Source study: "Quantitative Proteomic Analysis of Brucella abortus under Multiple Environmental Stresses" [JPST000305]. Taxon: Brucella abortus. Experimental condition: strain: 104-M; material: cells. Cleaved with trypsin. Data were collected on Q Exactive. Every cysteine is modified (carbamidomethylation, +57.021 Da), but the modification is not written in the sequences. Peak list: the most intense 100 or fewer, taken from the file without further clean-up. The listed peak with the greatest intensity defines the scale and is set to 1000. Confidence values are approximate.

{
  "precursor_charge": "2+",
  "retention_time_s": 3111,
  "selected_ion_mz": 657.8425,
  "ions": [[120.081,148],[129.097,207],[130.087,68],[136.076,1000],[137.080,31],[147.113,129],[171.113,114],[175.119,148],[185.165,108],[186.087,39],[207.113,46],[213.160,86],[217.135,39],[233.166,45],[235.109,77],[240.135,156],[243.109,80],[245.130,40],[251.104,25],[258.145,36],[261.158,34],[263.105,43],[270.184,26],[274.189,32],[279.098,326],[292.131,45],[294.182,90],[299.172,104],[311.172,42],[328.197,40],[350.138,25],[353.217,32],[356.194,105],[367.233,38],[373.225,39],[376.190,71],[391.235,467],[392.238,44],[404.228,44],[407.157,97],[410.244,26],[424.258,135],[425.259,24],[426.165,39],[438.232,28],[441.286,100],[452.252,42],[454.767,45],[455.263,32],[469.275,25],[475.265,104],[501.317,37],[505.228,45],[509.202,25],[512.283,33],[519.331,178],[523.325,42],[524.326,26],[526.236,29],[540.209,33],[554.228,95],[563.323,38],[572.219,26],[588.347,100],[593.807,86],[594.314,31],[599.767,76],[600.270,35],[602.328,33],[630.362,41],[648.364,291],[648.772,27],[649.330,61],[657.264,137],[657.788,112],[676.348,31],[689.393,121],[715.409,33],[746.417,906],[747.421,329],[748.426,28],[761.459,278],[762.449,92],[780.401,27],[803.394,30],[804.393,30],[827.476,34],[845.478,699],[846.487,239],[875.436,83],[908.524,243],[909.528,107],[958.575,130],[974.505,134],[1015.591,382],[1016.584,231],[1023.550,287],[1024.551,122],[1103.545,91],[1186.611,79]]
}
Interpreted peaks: y1 +K = 147.113 | y2 +F = 294.182 | y3 +P = 391.235 | y4 +K = 519.331 | y6 +IE = 761.459 | y7 +F = 908.524 | y7++ = 454.767 | y8 +D = 1023.550 | y8++ = 512.283 | y9 +Y = 1186.611 | y9++ = 593.807 | b3 +GAY = 292.131 | b4 +D = 407.157 | b5 +F = 554.228 | y1-NH3 = 130.087 | y3-H2O = 373.225 | y4-H2O = 501.317 | y5-H2O = 630.362 | p-NH3++ = 649.330 | int. AYD = 350.138 | int. DFI = 376.190 | int. YDF = 426.165 | int. DFIE = 505.228 | F immonium = 120.081 | Y immonium = 136.076 | Y immonium isotope = 137.080 | y3 isotope = 392.238 | y9++ isotope = 594.314 | y7 isotope = 909.528 | y8 isotope = 1024.551
First choice: GAYDFIEKPFK
Assignment confidence: 99%
Mods: none; Elemental formula: C64H91N13O17; Precursor error: +3.7 ppm; Cleavages seen: 8 of 10; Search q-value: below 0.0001; Protein match: NtrX, nitrogen regulation protein NtrX (ntrX, Q57D23); Location: 98-108; Taxon: Brucella abortus; Precursor neutral mass: 1313.670 Da